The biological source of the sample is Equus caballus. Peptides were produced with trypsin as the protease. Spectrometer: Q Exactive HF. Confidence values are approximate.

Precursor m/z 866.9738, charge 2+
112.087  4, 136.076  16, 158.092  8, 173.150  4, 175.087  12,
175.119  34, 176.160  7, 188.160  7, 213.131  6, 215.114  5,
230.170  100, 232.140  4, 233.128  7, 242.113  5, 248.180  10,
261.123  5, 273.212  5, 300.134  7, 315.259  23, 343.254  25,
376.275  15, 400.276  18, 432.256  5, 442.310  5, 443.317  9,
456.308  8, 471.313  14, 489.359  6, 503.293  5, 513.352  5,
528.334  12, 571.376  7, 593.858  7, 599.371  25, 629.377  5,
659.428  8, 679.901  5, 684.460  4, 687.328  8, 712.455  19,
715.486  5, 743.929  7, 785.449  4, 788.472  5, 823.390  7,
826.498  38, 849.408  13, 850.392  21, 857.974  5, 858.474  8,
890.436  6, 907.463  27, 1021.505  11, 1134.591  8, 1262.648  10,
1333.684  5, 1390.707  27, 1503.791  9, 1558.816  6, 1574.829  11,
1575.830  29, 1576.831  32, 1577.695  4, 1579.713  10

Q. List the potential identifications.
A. [TMT6plex]-LGAGALNPGSYASLGR [0.99]

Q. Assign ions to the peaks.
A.
whole tag	230.170
b7	826.498
y1	175.119
y9	907.463
y15	1390.707
b1	343.254
b5	599.371
a1	315.259
b6	712.455
b2	400.276
imm Y	136.076
b3	471.313
b4	528.334
y10	1021.505
y13	1262.648
a3	443.317
y11	1134.591
y1-NH3	158.092
parent-NH3^2	858.474
a5	571.376
y9-NH3	890.436
y2-NH3	215.114
y14	1333.684
parent-H2O^2	857.974
y4	432.256
y5	503.293
internal PGS	242.113
a6	684.460
imm R-NH3	112.087
y2	232.140